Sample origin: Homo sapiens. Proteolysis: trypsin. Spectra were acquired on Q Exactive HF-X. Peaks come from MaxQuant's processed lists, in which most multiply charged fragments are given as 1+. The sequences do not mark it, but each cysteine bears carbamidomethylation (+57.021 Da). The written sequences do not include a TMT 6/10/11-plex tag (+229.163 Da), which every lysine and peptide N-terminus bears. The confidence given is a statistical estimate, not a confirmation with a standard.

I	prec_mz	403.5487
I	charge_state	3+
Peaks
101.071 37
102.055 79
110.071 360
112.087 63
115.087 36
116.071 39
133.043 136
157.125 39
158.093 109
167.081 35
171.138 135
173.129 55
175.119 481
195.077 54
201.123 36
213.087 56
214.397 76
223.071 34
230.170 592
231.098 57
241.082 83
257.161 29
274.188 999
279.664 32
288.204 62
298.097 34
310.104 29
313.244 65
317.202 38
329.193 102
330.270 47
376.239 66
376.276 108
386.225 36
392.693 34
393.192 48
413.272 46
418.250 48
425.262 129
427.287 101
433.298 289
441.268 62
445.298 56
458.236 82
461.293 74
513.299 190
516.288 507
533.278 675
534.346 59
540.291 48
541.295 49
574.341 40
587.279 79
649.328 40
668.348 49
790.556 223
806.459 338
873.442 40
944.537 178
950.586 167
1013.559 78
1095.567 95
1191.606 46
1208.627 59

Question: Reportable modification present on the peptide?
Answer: Modifications to report: none.

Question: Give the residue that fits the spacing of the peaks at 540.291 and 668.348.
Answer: With a residue mass of 128.059, glutamine (Q) matches the gap of 128.057.

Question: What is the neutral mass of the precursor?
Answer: 1207.624 Da, where the mass equals 3 times (m/z − 1.00728).

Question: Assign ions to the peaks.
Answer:
  175.119 y1 +R
  288.204 y2 +L
  425.262 y3 +H
  540.291 y4 +D
  668.348 y5 +Q
  317.202 b1 +S
  541.295 b3 +SH
  392.693 b5^2 +QD
  158.093 y1-17
  386.225 b2-18
  376.239 a2
  513.299 a3
  1208.627 prec
  101.071 immonium Q
  110.071 immonium H
  112.087 immonium R-17
  230.170 whole tag

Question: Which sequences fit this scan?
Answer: SSHQDHLR 0.99

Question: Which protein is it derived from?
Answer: Protein PAT1 homolog 1 (PATL1, Q86TB9), residues 390 to 397.

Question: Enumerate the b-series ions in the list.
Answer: b1, b3 and b5.

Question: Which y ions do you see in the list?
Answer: y1, y2, y3, y4 and y5.